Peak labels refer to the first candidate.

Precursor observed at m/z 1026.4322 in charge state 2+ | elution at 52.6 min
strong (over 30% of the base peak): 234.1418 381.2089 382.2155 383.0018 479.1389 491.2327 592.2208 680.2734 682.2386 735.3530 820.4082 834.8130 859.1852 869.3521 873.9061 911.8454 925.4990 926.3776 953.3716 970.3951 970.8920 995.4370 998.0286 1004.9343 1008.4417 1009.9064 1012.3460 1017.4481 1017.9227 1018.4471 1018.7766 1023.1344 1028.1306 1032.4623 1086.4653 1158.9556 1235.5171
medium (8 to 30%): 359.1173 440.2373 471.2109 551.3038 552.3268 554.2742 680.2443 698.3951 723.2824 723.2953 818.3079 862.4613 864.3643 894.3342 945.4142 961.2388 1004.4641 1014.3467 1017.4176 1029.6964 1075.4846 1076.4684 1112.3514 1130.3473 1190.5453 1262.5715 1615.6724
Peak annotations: y2 234.1418, y3 381.2089, y5 551.3038, y6 698.3951, b6 723.2824, y8 925.4990, y15(2+) 926.3776, b8 1012.3460, precursor-H2O(2+) 1017.4481, precursor-NH3(2+) 1017.9227
Top candidate: LSC[Carbamidomethyl]M[Oxidation]TNC[Carbamidomethyl]EDINFLGFSK - fairly confident
Modifications: carbamidomethylation on C3, oxidation on M4 and carbamidomethylation on C7; Elemental formula: C86H134N22O30S3; Calculated monoisotopic mass: 2050.8798 Da; Mass error: -14.6 ppm; Intensity explained: 18%; Cleavages seen: 8 of 16; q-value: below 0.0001

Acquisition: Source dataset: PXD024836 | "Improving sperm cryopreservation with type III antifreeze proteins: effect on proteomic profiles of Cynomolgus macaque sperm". Conditions of this sample: organism: Macaca fascicularis; material: sperm. enzyme=trypsin. Source instrument: timsTOF Pro.